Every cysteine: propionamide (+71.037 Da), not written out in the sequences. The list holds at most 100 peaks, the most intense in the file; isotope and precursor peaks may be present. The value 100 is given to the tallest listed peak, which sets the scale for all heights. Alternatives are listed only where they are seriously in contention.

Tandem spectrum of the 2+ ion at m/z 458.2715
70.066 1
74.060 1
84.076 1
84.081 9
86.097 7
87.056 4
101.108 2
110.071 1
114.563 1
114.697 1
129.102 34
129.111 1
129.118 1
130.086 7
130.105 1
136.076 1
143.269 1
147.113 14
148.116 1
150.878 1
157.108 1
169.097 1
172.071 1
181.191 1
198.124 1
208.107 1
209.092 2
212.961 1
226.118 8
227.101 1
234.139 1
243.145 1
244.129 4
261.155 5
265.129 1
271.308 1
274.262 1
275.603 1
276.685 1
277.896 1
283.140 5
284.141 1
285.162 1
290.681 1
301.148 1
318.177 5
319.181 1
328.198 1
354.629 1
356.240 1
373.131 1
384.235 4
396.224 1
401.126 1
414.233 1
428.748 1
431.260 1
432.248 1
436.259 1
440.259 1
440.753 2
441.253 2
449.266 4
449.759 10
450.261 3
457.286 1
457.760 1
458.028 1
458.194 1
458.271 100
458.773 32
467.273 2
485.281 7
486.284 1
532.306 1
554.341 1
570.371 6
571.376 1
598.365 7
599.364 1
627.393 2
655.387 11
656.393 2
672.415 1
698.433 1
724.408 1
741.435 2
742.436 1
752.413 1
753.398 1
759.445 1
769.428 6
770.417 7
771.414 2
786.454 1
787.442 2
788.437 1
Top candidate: RAGVTLGNK (confidence 0.99)
Mods: none
Precursor mass error: -1.4 ppm
Bonds covered: 6 of 8
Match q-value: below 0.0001
From protein: Sorbitol dehydrogenase (SORD, Q58D31)
Measured neutral mass: 914.528 Da
Explained peaks:
ion	m/z
p^2	458.271
y1-H2O	129.102
p^2 13C	458.773
y1	147.113
b7	655.387
p-NH3^2	449.759
K-NH3 immonium	84.081
L/I immonium	86.097
b5	485.281
y1-NH3	130.086
b6	598.365
a6	570.371
b8	769.428
y3	318.177
y2	261.155
N immonium	87.056
p-H2O^2	449.266
b4	384.235
y2-NH3	244.129
p-NH3^2 13C	450.261
b5-H2O	467.273
b7 13C	656.393
a8	741.435
a7	627.393
K immonium	101.108
y4	431.260
b5 13C	486.284
b6-H2O^2	290.681
a4	356.240
y5	532.306
b6 13C	599.364
y3-NH3	301.148
a6 13C	571.376
b5^2	243.145
y1 13C	148.116
b7^2	328.198
b8-NH3	752.413
a5	457.286
internal GN	172.071
a8 13C	742.436
b3	285.162
b5-H2O^2	234.139
T immonium	74.060
y4-NH3	414.233
y3 13C	319.181
a1	129.111

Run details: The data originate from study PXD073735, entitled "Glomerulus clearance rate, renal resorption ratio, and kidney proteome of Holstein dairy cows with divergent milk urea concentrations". The sample is from Bos taurus. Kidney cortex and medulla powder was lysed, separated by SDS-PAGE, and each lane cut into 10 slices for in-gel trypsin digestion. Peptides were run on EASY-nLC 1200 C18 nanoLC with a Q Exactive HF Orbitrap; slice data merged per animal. Digestion: trypsin. The instrument used was Q Exactive HF.